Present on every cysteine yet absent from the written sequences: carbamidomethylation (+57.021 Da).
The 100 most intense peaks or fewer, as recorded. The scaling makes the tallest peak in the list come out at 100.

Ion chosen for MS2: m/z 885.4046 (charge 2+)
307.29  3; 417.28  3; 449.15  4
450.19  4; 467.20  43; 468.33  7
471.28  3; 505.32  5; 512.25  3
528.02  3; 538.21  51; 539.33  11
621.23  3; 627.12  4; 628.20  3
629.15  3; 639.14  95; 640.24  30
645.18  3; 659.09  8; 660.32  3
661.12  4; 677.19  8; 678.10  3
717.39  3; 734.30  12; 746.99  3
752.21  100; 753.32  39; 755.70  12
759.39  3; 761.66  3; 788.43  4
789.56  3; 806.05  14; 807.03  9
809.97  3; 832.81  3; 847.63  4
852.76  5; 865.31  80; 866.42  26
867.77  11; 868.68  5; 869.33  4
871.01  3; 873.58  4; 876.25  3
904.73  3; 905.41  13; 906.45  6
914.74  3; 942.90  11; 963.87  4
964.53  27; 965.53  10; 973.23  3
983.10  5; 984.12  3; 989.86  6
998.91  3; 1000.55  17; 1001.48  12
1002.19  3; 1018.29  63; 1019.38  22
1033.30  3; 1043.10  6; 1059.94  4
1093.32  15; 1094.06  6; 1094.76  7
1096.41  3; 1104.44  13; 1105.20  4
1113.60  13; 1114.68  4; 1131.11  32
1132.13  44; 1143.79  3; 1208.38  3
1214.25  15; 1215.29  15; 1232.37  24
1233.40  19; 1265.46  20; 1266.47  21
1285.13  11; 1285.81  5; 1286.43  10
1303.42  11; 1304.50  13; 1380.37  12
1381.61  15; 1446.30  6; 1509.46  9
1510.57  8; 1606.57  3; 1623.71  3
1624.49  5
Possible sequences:
  FLEDGDEVILTACCK (99%)
Mods: only the fixed ones; Error: -3.7 ppm; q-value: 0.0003; Neutral mass: 1768.795 Da; Order not fixed by the main ion series: F1-L2
Assignments:
y3	467.20
y3 isotope	468.33
y4	538.21
y4 isotope	539.33
y5-H2O	621.23
y5	639.14
y5 isotope	640.24
b6-H2O	659.09
b6	677.19
b6 isotope	678.10
y6-H2O	734.30
y6	752.21
y6 isotope	753.32
y13(2+)	755.70
b7	806.05
b7 isotope	807.03
y7	865.31
y7 isotope	866.42
b8	905.41
b8 isotope	906.45
y8	964.53
y8 isotope	965.53
b9	1018.29
b9 isotope	1019.38
y9	1093.32
b10-H2O	1113.60
b10-H2O isotope	1114.68
y10	1208.38
b11	1232.37
b11 isotope	1233.40
y11	1265.46
b12	1303.42
y12	1380.37
y13	1509.46
y13 isotope	1510.57
b14	1623.71

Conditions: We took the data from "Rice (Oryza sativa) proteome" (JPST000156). Taxonomy: Oryza sativa. Conditions of this sample: material: undifferentiated cultured cells; extract: tryptic digest; fraction: IEF fraction 1. The digest was prepared with trypsin. Spectra were acquired on LTQ Orbitrap. MS2 resolution: low (0.5 m/z tolerance).